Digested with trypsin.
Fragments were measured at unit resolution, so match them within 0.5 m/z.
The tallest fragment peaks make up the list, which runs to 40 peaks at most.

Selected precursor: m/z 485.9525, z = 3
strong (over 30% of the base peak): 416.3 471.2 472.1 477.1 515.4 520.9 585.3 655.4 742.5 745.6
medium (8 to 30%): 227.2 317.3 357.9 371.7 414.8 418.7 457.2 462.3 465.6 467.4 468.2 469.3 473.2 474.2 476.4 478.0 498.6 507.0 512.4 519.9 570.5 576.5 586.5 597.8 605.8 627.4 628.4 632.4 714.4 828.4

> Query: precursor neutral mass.
It is 1454.836 Da, since (m/z − 1.00728) × 3 gives that value.

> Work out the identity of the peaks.
y3 317.3 | b6(2+) 357.9 | y7(2+) 371.7 | b7(2+) 414.8 | y4 416.3 | b8-18(2+) 462.3 | b8(2+) 471.2 | y5 515.4 | b9(2+) 520.9 | b10(2+) 570.5 | b5 585.3 | b5 13C 586.5 | b11(2+) or y11-18(2+) 605.8 | y6 628.4 | b12(2+) 655.4 | b6 714.4 | y7 742.5 | b7 828.4

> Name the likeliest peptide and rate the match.
KVEDIENLVVAVK
Confidence: confident

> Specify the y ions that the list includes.
y3, y4, y5, y6 and y7.

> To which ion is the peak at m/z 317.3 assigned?
You are looking at y3 at m/z 317.3, which corresponds to the last 3 residues (AVK), charge 1+.

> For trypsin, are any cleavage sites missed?
Uncut after K1; total 1.

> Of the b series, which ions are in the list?
b5, b6, b7, b8, b9, b10 and b12.